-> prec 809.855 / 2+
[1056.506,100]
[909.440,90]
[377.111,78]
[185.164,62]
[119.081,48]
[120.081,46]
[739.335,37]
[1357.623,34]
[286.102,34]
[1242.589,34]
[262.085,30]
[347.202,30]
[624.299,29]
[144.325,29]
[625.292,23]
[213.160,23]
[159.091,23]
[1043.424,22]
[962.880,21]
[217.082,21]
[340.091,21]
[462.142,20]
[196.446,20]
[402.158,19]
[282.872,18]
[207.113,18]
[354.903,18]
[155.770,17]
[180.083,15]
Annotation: 1056.506: y9, 909.440: y8, 377.111: b3, 120.081: imm F, 739.335: y6, 1357.623: y11, 1242.589: y10, 262.085: b2, 347.202: y3, 625.292: y5, 159.091: imm W, 217.082: int(DT), 462.142: int(C(+57.02)DW)
Top hit: TC(+57.02)DWFVANYDTAR
Probability: 99%
Monoisotopic mass: 1617.6882 Da
Explained intensity: 58%
Backbone bonds with an ion: 7 of 12
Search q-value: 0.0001
Protein match: GDP-L-fucose synthase (GFUS, A0A671VRG1)
Residues whose order the peaks leave open: T1-C2, V6-A7, Y9-D10, T11-R13

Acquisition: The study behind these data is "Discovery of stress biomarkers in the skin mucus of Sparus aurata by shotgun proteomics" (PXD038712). Species of origin: Sparus aurata. The sample: material: skin mucus; treatment: hypoxia. Proteins were subjected to digestion with trypsin. Spectra from Q Exactive.